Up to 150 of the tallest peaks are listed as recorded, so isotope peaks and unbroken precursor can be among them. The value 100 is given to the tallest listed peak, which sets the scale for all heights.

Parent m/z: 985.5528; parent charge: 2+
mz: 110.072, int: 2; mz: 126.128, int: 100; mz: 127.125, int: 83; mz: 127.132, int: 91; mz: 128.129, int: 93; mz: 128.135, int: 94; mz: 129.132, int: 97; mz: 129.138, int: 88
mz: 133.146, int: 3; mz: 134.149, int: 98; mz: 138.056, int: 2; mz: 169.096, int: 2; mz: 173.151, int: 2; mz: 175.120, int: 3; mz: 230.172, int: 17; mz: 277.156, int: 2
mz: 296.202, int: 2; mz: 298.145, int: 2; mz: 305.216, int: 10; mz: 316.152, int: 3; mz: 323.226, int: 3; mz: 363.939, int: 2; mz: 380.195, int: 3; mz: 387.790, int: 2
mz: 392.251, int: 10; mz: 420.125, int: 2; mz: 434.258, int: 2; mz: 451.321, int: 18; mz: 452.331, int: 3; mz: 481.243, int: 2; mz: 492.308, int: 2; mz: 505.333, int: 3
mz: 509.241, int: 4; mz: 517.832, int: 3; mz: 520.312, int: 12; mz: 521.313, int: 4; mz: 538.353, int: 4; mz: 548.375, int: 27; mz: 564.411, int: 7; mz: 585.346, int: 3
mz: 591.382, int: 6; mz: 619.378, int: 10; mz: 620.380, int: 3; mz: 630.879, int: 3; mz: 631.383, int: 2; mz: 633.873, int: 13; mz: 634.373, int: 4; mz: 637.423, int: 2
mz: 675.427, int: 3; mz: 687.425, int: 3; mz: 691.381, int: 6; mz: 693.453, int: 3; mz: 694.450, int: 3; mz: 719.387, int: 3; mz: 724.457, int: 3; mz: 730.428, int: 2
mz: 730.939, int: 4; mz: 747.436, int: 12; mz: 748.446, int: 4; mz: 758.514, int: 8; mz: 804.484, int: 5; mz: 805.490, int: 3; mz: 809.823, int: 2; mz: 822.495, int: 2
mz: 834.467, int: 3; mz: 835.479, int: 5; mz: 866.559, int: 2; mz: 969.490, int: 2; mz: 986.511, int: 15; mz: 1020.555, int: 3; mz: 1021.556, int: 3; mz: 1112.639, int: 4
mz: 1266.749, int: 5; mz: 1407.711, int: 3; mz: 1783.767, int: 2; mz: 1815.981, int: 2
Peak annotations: y_1 +K(tmtpro) = 451.321 | y_2 +L = 564.411 | y_3 +E = 693.453 | y_4 +E = 822.495 | b_1 +(tmtpro)-S = 392.251 | b_2 +Q = 520.312 | b_3 +V = 619.378 | b_4 +Q = 747.436 | b_5 +S = 834.467 | b_6 +W = 1020.555 | y_3-H2O = 675.427 | y_4-H2O = 804.484 | a_2 = 492.308 | a_3 = 591.382 | intact tag = 305.216 | tag reporter = 126.128 | tag reporter = 127.125 | tag reporter = 127.132 | tag reporter = 128.129 | tag reporter = 128.135 | tag reporter = 129.132 | tag reporter = 129.138 | tag reporter = 133.146 | tag reporter = 134.149 | b_2 iso1 = 521.313 | b_3 iso1 = 620.380 | y_4-H2O iso1 = 805.490 | b_6 iso1 = 1021.556
Proposed sequence: (tmtpro)-SQVQSWQEELK(tmtpro)
ID confidence: high
Chemical formula: C75[13C]14H142N18[15N]4O27; Calculated monoisotopic mass: 1969.0766 Da; Error: +7.3 ppm; Bond coverage: 10 of 10; From protein: Nesprin-1 (Syne1, Q6ZWR6); Position in protein: 4854-4864; Species: Mus musculus; Observed mass: 1969.091 Da; Residues the ladder does not order: none

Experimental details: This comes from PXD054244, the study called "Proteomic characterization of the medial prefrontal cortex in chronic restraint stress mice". Organism(s): Mus musculus. Cleavage enzyme: trypsin. Run on Orbitrap Fusion Lumos.